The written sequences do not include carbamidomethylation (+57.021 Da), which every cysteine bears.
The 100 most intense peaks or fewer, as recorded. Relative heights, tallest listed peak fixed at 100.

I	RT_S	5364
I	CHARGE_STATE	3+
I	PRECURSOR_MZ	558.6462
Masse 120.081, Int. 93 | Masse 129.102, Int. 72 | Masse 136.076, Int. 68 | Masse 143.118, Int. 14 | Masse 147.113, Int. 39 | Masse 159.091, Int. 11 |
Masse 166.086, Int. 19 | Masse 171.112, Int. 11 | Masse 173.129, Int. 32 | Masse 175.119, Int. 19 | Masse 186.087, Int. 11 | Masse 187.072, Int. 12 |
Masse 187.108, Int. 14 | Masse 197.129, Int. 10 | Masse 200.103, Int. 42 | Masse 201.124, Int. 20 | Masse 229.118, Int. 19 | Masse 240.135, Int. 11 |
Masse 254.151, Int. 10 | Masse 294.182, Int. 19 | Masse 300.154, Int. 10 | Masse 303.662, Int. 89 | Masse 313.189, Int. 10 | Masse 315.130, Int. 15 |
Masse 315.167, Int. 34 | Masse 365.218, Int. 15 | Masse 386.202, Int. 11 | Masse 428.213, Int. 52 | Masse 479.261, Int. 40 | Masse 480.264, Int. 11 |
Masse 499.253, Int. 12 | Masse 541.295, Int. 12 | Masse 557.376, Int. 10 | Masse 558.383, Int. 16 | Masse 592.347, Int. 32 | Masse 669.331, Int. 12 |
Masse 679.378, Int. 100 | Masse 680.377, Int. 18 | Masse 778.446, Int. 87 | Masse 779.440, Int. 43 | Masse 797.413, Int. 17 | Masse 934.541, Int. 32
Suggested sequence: LDAQIAQGVVSINAFK
Confidence in the match: confident, 99%
Formula: C75H124N20O23; Calculated monoisotopic mass: 1672.9148 Da; Backbone bonds with an ion: 13 of 15; Source protein: Chorismate synthase (aroC, Q8DUW1); Location: 239-254; Precursor neutral mass: 1672.917 Da
Peak annotations:
- 120.081: Imm-F
- 129.102: y(1)-H2O
- 147.113: y(1)
- 186.087: int QG
- 187.072: int DA
- 187.108: int VS
- 200.103: int AQ
- 201.124: a(2)
- 229.118: b(2)
- 240.135: y(4)^2+
- 294.182: y(2)
- 300.154: b(3)
- 313.189: int AQI
- 315.130: int DAQ
- 315.167: int SIN
- 365.218: y(3)
- 386.202: int SINA
- 428.213: b(4)
- 479.261: y(4)
- 480.264: y(4) isotope
- 541.295: b(5)
- 592.347: y(5)
- 679.378: y(6)
- 680.377: y(6) isotope
- 778.446: y(7)
- 797.413: b(8)
- 934.541: y(9)

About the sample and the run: The sample analysed here came from Streptococcus mutans serotype C. Sample conditions: material: cytoplasmic membrane; medium: Terleckyj defined medium; genotype: wild type. Enzyme used for proteolysis: trypsin. Mass spectrometer: Q Exactive HF.